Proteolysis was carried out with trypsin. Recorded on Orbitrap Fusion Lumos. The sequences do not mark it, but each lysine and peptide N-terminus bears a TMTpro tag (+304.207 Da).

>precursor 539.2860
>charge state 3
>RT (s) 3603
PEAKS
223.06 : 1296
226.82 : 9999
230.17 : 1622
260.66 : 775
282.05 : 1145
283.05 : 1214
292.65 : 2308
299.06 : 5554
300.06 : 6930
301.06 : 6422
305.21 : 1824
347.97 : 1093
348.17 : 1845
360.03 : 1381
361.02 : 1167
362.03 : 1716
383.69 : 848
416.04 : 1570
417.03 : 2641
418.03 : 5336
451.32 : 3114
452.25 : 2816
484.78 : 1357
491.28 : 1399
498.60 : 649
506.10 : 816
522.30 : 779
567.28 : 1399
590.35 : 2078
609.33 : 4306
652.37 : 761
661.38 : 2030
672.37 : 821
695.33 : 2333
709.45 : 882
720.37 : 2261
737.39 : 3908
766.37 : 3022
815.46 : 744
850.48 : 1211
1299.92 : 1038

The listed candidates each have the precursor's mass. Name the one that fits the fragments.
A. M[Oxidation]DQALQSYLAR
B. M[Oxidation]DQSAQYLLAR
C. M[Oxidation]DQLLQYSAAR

A; M[Oxidation]DQALQSYLAR.

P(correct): 99%
Matched peaks: whole tag (305.21), b1 (452.25), y4 (522.30), b2 (567.28), y5 (609.33), b3 (695.33), y6-NH3 (720.37), y6 (737.39), b4 (766.37), b5-CH4SO (815.46), y7 (850.48)